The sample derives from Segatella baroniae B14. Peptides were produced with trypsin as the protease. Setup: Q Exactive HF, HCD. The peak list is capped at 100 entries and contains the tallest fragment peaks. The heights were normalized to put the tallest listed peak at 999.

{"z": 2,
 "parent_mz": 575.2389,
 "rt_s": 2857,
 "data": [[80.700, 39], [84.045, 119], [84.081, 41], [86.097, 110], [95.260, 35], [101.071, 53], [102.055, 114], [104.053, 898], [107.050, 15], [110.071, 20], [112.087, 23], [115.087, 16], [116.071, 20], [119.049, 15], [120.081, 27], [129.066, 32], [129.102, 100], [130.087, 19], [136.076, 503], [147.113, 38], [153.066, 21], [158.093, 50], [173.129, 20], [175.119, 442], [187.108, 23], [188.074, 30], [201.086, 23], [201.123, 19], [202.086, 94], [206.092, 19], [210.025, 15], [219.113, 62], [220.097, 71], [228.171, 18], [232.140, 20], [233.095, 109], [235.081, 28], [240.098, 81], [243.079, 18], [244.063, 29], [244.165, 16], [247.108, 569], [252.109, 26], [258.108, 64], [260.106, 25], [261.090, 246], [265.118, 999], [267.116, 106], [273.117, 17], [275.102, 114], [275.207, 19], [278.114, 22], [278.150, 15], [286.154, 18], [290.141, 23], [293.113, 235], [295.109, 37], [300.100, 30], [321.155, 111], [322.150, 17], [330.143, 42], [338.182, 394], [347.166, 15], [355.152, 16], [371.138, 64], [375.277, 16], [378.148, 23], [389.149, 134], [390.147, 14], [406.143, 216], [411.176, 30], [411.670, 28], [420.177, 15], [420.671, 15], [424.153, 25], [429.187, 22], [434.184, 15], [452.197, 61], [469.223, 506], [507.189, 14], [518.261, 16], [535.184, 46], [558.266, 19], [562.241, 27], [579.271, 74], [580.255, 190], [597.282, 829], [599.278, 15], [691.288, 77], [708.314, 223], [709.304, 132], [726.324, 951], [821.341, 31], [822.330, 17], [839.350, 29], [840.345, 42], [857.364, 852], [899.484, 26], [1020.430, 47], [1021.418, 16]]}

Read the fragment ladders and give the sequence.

Precursor record: m/z 575.2389 | charge 2+ | neutral mass 1148.463 Da.

Beginning at water plus a proton (19.018), read the y ions from the C-terminus:
y1 175.119: +156.101 = R
y2 338.182: +163.063 = Y
y3 469.223: +131.041 = M
y4 597.282: +128.059 = Q
y5 726.324: +129.042 = E
y6 857.364: +131.040 = M
y7 1020.430: +163.066 = Y
From the last y ion up to MH+: 129.04 = E

b ladder (N-terminus first), start = proton (1.007):
b2 293.113: +292.106 = possibly E + Y (order not shown)
b3 424.153: +131.040 = M

It matches EYMEQMYR, which is 1148.463 Da by calculation.

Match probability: 99%
Identified fragments:
m/z 265.118: a2
m/z 726.324: y5
m/z 104.053: imm(M)
m/z 857.364: y6
m/z 597.282: y4
m/z 469.223: y3
m/z 136.076: imm(Y)
m/z 175.119: y1
m/z 338.182: y2
m/z 261.090: ME internal
m/z 293.113: b2
m/z 708.314: y5-H2O
m/z 406.143: b3-H2O
m/z 580.255: y4-NH3
m/z 389.149: MEQ internal
m/z 709.304: y5-NH3
m/z 84.045: imm(E-H2O)
m/z 275.102: b2-H2O
m/z 102.055: a1
m/z 321.155: y2-NH3
m/z 233.095: ME-CO internal
m/z 267.116: YM-CO internal
m/z 240.098: EQ-H2O internal
m/z 579.271: y4-H2O
m/z 258.108: EQ internal
m/z 371.138: MEQ-H2O internal
m/z 452.197: y3-NH3
m/z 101.071: imm(Q)
m/z 158.093: y1-NH3
m/z 1020.430: y7
m/z 535.184: b4-H2O
m/z 840.345: y6-NH3
m/z 295.109: YM internal
m/z 839.350: y6-H2O
m/z 424.153: b3
m/z 260.106: QM internal
m/z 112.087: imm(R-NH3)
m/z 429.187: y6^2
m/z 243.079: ME-H2O internal
m/z 355.152: y5-NH3^2
m/z 420.177: y6-H2O^2
m/z 420.671: y6-NH3^2